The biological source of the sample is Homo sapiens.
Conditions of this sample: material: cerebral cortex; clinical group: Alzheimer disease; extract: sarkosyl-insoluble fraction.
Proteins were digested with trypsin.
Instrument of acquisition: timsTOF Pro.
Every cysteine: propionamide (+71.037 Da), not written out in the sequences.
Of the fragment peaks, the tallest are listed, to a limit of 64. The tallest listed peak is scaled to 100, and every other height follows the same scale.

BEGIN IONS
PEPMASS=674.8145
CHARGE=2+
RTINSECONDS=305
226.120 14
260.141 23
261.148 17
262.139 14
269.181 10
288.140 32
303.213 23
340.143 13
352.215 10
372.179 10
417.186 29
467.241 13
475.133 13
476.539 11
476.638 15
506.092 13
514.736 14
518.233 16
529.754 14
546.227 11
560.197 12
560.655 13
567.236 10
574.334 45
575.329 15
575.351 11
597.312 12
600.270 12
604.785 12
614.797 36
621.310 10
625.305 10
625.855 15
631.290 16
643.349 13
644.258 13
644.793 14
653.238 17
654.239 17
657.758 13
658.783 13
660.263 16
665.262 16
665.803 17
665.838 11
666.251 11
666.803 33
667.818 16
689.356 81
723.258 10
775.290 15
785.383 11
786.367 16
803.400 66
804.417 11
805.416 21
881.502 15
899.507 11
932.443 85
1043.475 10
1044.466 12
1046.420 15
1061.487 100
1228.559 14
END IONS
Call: CLEENN(+0.98)GVDKR, 70% or CIEENN(+0.98)GVDKR, 30%
Observed mass: 1347.614 Da
Labelled peaks (top candidate):
ion	m/z
y2	303.213
y5	574.334
y6	689.356
y7	803.400
y8	932.443
y9	1061.487
b2	288.140
b3	417.186
b4	546.227
b5	660.263
b6	775.290
b9	1046.420
y7-H2O	785.383
y7-NH3	786.367
y9-H2O	1043.475
y9-NH3	1044.466
a2	260.141
p-H2O++	665.803
LEE internal	372.179